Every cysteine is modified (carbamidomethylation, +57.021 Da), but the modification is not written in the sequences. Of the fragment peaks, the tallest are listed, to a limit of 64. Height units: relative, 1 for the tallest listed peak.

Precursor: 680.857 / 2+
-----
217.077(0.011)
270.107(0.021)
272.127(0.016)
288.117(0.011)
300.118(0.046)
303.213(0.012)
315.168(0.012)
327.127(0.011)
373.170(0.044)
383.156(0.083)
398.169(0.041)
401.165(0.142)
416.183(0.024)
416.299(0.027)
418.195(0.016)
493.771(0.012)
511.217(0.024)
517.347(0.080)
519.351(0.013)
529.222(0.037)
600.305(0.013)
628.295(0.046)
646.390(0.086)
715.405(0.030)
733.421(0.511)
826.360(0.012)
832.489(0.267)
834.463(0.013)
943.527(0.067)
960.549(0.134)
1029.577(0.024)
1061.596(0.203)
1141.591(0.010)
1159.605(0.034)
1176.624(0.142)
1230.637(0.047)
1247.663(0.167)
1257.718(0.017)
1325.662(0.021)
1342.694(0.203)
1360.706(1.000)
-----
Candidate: (ac)-AADTQVSETLKR [secure, 99%]
Elemental formula: C56H97N17O22
Monoisotopic mass: 1359.6994 Da
Intensity explained: 88%
Cleavages seen: 10 of 11
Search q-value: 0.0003
Taxon: Homo sapiens
Order taken from the database: K11-R12
Annotated peaks:
* 270.107 = internal-ADT-H2O
* 272.127 = a(3)
* 288.117 = internal-ADT
* 300.118 = b(3)
* 303.213 = y(2)
* 315.168 = internal-QVS
* 373.170 = a(4)
* 383.156 = b(4)-H2O
* 401.165 = b(4)
* 416.299 = y(3)
* 511.217 = b(5)-H2O
* 517.347 = y(4)
* 529.222 = b(5)
* 628.295 = b(6)
* 646.390 = y(5)
* 715.405 = y(6)-H2O
* 733.421 = y(6)
* 826.360 = b(8)-H2O
* 832.489 = y(7)
* 943.527 = y(8)-NH3
* 960.549 = y(8)
* 1061.596 = y(9)
* 1159.605 = y(10)-NH3
* 1176.624 = y(10)
* 1230.637 = y(11)-NH3
* 1247.663 = y(11)
* 1360.706 = precursor

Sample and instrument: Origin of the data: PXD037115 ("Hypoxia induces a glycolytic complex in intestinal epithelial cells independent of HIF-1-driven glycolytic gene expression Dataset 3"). Species sampled: Homo sapiens. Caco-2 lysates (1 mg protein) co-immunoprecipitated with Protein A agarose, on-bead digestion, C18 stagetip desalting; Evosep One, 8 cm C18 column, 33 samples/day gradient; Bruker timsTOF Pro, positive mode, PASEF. The digesting enzyme was trypsin. Where isotope peaks gave a fragment's charge, it was converted to its singly charged m/z.